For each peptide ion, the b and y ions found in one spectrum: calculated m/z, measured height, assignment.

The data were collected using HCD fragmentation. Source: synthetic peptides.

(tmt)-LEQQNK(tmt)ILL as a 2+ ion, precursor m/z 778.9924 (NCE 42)
m/z 600.3555 (I=100) [b3]
m/z 472.2969 (I=56) [b2]
m/z 343.2543 (I=41) [b1]
m/z 728.4140 (I=26) [b4]
m/z 842.4570 (I=26) [b5]
m/z 656.9031 (I=23) [b7^2+]
m/z 713.4451 (I=10) [b8^2+]
m/z 715.5280 (I=10) [y4]
m/z 957.6295 (I=5) [y6]
m/z 1085.6880 (I=5) [y7]
m/z 1214.7306 (I=5) [y8]
m/z 245.1860 (I=2) [y2]

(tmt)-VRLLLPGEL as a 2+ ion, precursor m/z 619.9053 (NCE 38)
m/z 415.2187 (I=100) [y4]
m/z 554.3580 (I=95) [b8^2+]
m/z 412.7996 (I=75) [b5^2+]
m/z 824.5919 (I=46) [b5]
m/z 356.2576 (I=42) [b4^2+]
m/z 461.3260 (I=37) [b6^2+]
m/z 489.8367 (I=37) [b7^2+]
m/z 711.5079 (I=22) [b4]
m/z 132.1019 (I=20) [y1]
m/z 318.1660 (I=10) [y3]
m/z 485.3397 (I=10) [b2]
m/z 978.6661 (I=9) [b7]
m/z 528.3028 (I=8) [y5]
m/z 261.1445 (I=7) [y2]
m/z 329.2386 (I=7) [b1]
m/z 1107.7087 (I=7) [b8]
m/z 598.4238 (I=6) [b3]
m/z 910.5720 (I=3) [y8]

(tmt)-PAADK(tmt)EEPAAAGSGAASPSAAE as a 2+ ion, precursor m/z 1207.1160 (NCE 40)
m/z 584.3242 (I=100) [b4]
m/z 855.9568 (I=87) [b14^2+]
m/z 891.4753 (I=69) [b15^2+]
m/z 474.2195 (I=60) [y5]
m/z 1199.6672 (I=57) [b7]
m/z 755.4193 (I=55) [b11^2+]
m/z 1070.6246 (I=50) [b6]
m/z 219.0975 (I=46) [y2]
m/z 783.9301 (I=46) [b12^2+]
m/z 926.9939 (I=41) [b16^2+]
m/z 827.4460 (I=35) [b13^2+]
m/z 398.2601 (I=31) [b2]
m/z 469.2972 (I=23) [b3]
m/z 148.0604 (I=21) [y1]
m/z 970.5099 (I=21) [b17^2+]
m/z 561.2515 (I=19) [y6]
m/z 941.5820 (I=17) [b5]
m/z 290.1347 (I=14) [y3]
m/z 1367.7571 (I=14) [b9]

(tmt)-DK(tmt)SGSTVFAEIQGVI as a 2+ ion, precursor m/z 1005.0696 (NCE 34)
m/z 740.9060 (I=100) [b10^2+]
m/z 676.3847 (I=35) [b9^2+]
m/z 640.8661 (I=29) [b8^2+]
m/z 797.4481 (I=21) [b11^2+]
m/z 567.3320 (I=20) [b7^2+]
m/z 889.9881 (I=15) [b13^2+]
m/z 861.4774 (I=14) [b12^2+]
m/z 1480.8048 (I=7) [b10]
m/z 1133.6566 (I=5) [b7]
m/z 1280.7251 (I=4) [b8]
m/z 345.1971 (I=3) [b1]
m/z 939.5223 (I=3) [b14^2+]
m/z 1034.5883 (I=3) [b6]
m/z 1351.7622 (I=3) [b9]
m/z 416.2504 (I=2) [y4]
m/z 1593.8888 (I=2) [b11]
m/z 132.1019 (I=1) [y1]
m/z 231.1703 (I=1) [y2]
m/z 702.4550 (I=1) [b2]
m/z 789.4871 (I=1) [b3]

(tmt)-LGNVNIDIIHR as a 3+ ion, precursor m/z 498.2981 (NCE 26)
m/z 653.3729 (I=100) [y5]
m/z 514.3187 (I=83) [b3]
m/z 727.4300 (I=72) [b5]
m/z 613.3871 (I=49) [b4]
m/z 425.2619 (I=40) [y3]
m/z 538.3460 (I=39) [y4]
m/z 766.4570 (I=30) [y6]
m/z 312.1779 (I=19) [y2]
m/z 880.4999 (I=15) [y7]
m/z 955.5410 (I=15) [b7]
m/z 383.7321 (I=13) [y6^2+]
m/z 175.1190 (I=11) [y1]
m/z 327.1901 (I=10) [y5^2+]
m/z 269.6766 (I=9) [y4^2+]
m/z 440.7536 (I=9) [y7^2+]
m/z 400.2757 (I=5) [b2]
m/z 840.5141 (I=4) [b6]
m/z 213.1346 (I=3) [y3^2+]
m/z 343.2543 (I=3) [b1]
m/z 1068.6251 (I=3) [b8]
m/z 156.5926 (I=2) [y2^2+]
m/z 490.2878 (I=2) [y8^2+]
m/z 659.8876 (I=2) [b10^2+]
m/z 1181.7091 (I=2) [b9]

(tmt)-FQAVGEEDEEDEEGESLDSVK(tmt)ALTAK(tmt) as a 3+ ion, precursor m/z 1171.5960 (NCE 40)
m/z 576.3343 (I=100) [b3]
m/z 505.2972 (I=93) [b2]
m/z 638.4236 (I=67) [y8^2+]
m/z 675.4027 (I=67) [b4]
m/z 548.3605 (I=58) [y3]
m/z 377.2386 (I=55) [b1]
m/z 376.2757 (I=53) [y1]
m/z 732.4817 (I=42) [y5]
m/z 1105.5364 (I=41) [b8]
m/z 861.4668 (I=33) [b6]
m/z 447.3128 (I=29) [y2]
m/z 661.4446 (I=28) [y4]
m/z 1089.7396 (I=27) [y6]
m/z 990.5094 (I=21) [b7]
m/z 545.3734 (I=20) [y6^2+]
m/z 795.9952 (I=16) [y11^2+]
m/z 1275.8401 (I=14) [y8]
m/z 1018.0698 (I=13) [y15^2+]
m/z 1234.5789 (I=13) [b9]
m/z 594.9077 (I=10) [y7^2+]
m/z 889.0272 (I=9) [y13^2+]
m/z 1478.6484 (I=9) [b11]
m/z 695.9371 (I=8) [y9^2+]
m/z 1390.8669 (I=7) [y9]
m/z 752.4792 (I=6) [y10^2+]
m/z 1363.6215 (I=6) [b10]
m/z 1204.6259 (I=5) [y18^2+]

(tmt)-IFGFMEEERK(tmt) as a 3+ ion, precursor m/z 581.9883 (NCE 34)
m/z 331.2133 (I=100) [y3^2+]
m/z 701.3553 (I=77) [y9^2+]
m/z 343.2543 (I=65) [b1]
m/z 395.7346 (I=40) [y4^2+]
m/z 376.2757 (I=38) [y1]
m/z 266.6920 (I=35) [y2^2+]
m/z 694.4125 (I=31) [b4]
m/z 627.8211 (I=21) [y8^2+]
m/z 954.4957 (I=21) [b6]
m/z 825.4531 (I=18) [b5]
m/z 1083.5382 (I=17) [b7]
m/z 547.3442 (I=14) [b3]
m/z 490.3227 (I=9) [b2]
m/z 684.8446 (I=7) [b9^2+]
m/z 1212.5808 (I=7) [b8]

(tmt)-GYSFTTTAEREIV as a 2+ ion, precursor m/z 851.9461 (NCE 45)
m/z 537.2870 (I=100) [b3]
m/z 287.1917 (I=93) [b1]
m/z 684.3555 (I=85) [b4]
m/z 785.4031 (I=58) [b5]
m/z 450.2550 (I=56) [b2]
m/z 516.3140 (I=40) [y4]
m/z 886.4508 (I=26) [b6]
m/z 231.1703 (I=19) [y2]
m/z 1058.5356 (I=13) [b8]
m/z 716.3937 (I=12) [y6]
m/z 918.4891 (I=12) [y8]
m/z 987.4985 (I=11) [b7]
m/z 1019.5367 (I=11) [y9]
m/z 672.3433 (I=10) [b10^2+]
m/z 1253.6372 (I=10) [y11]
m/z 817.4414 (I=9) [y7]
m/z 1187.5781 (I=8) [b9]
m/z 1166.6052 (I=6) [y10]
m/z 118.0863 (I=5) [y1]

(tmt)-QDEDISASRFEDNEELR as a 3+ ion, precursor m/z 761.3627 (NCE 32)
m/z 783.3813 (I=100) [y13^2+]
m/z 997.9425 (I=88) [b15^2+]
m/z 811.8784 (I=87) [b12^2+]
m/z 717.3253 (I=82) [b4]
m/z 288.2030 (I=66) [y2]
m/z 660.3311 (I=54) [y5]
m/z 175.1190 (I=38) [y1]
m/z 933.4212 (I=36) [b14^2+]
m/z 905.4161 (I=29) [y15^2+]
m/z 1054.4845 (I=24) [b16^2+]
m/z 473.2557 (I=23) [b2]
m/z 1051.4691 (I=19) [y8]
m/z 775.3581 (I=17) [y6]
m/z 830.4093 (I=15) [b5]
m/z 754.3649 (I=14) [b11^2+]
m/z 868.8999 (I=14) [b13^2+]
m/z 417.2456 (I=13) [y3]
m/z 616.3094 (I=12) [b9^2+]
m/z 358.2288 (I=10) [b1]
m/z 840.8948 (I=10) [y14^2+]
m/z 904.4007 (I=10) [y7]
m/z 962.9296 (I=10) [y16^2+]
m/z 602.2983 (I=9) [b3]
m/z 917.4413 (I=8) [b6]
m/z 988.4785 (I=6) [b7]
m/z 683.3233 (I=4) [y11^2+]
m/z 120.0811 (I=3) [imm(F)]
m/z 726.8393 (I=3) [y12^2+]
m/z 546.2882 (I=2) [y4]
m/z 604.2888 (I=2) [y9^2+]
m/z 689.8436 (I=2) [b10^2+]
m/z 1075.5105 (I=2) [b8]
m/z 526.2382 (I=1) [y8^2+]

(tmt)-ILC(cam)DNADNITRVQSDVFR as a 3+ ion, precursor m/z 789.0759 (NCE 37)
m/z 667.8624 (I=100) [y11^2+]
m/z 421.2558 (I=97) [y3]
m/z 175.1190 (I=68) [y1]
m/z 972.9860 (I=61) [b15^2+]
m/z 343.2543 (I=52) [b1]
m/z 817.9159 (I=42) [y14^2+]
m/z 731.3959 (I=35) [b4]
m/z 456.3383 (I=29) [b2]
m/z 1031.5029 (I=29) [b7]
m/z 850.4418 (I=19) [y7]
m/z 1011.9867 (I=19) [y17^2+]
m/z 751.3734 (I=16) [y6]
m/z 616.3690 (I=13) [b3]
m/z 845.4388 (I=13) [b5]
m/z 322.1874 (I=10) [y2]
m/z 623.3148 (I=10) [y5]
m/z 758.3930 (I=10) [b11^2+]
m/z 955.4447 (I=10) [y16^2+]
m/z 1096.0543 (I=10) [b17^2+]
m/z 1145.5459 (I=10) [b8]
m/z 915.4725 (I=6) [b14^2+]
m/z 916.4760 (I=6) [b6]
m/z 1022.5202 (I=6) [b16^2+]
m/z 536.2827 (I=3) [y4]
m/z 554.2989 (I=3) [y9^2+]
m/z 725.3759 (I=3) [y12^2+]
m/z 760.8944 (I=3) [y13^2+]
m/z 875.4294 (I=3) [y15^2+]

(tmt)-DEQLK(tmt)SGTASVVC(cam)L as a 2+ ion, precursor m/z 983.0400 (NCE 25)
m/z 837.4774 (I=100) [b12^2+]
m/z 787.9431 (I=56) [b11^2+]
m/z 917.4927 (I=45) [b13^2+]
m/z 738.4089 (I=18) [b10^2+]
m/z 292.1326 (I=12) [y2]
m/z 694.8929 (I=10) [b9^2+]
m/z 391.2010 (I=7) [y3]
m/z 345.1971 (I=6) [b1]
m/z 1072.6403 (I=5) [b5]
m/z 659.3744 (I=4) [b8^2+]
m/z 474.2397 (I=3) [b2]
m/z 602.2983 (I=3) [b3]
m/z 715.3824 (I=3) [b4]
m/z 1574.8790 (I=3) [b11]
m/z 1673.9474 (I=3) [b12]
m/z 577.3014 (I=2) [y5]
m/z 893.4397 (I=2) [y9]
m/z 1159.6724 (I=2) [b6]
m/z 1250.6976 (I=2) [y10]
m/z 1388.7786 (I=2) [b9]
m/z 1475.8105 (I=2) [b10]
m/z 1491.8402 (I=2) [y12]
m/z 608.8505 (I=1) [b7^2+]
m/z 1317.7415 (I=1) [b8]

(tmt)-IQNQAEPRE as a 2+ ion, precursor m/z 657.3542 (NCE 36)
m/z 401.2143 (I=100) [y3]
m/z 913.4941 (I=95) [b6]
m/z 784.4515 (I=33) [b5]
m/z 971.4541 (I=28) [y8]
m/z 713.4144 (I=21) [b4]
m/z 343.2543 (I=20) [b1]
m/z 471.3128 (I=15) [b2]
m/z 585.3558 (I=10) [b3]
m/z 843.3955 (I=9) [y7]
m/z 583.8276 (I=8) [b8^2+]
m/z 601.2940 (I=4) [y5]
m/z 729.3526 (I=4) [y6]

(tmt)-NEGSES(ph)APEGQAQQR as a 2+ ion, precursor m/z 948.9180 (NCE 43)
m/z 687.3533 (I=100) [y6]
m/z 344.2131 (I=93) [b1]
m/z 175.1190 (I=80) [y1]
m/z 473.2557 (I=80) [b2]
m/z 913.4486 (I=77) [y8]
m/z 746.3518 (I=47) [b5]
m/z 530.2772 (I=44) [b3]
m/z 617.3092 (I=42) [b4]
m/z 984.4857 (I=38) [y9]
m/z 502.2732 (I=28) [y4]
m/z 816.3959 (I=24) [y7]
m/z 303.1775 (I=23) [y2]
m/z 431.2361 (I=14) [y3]
m/z 630.3318 (I=6) [y5]
m/z 576.2457 (I=5) [y10^2+]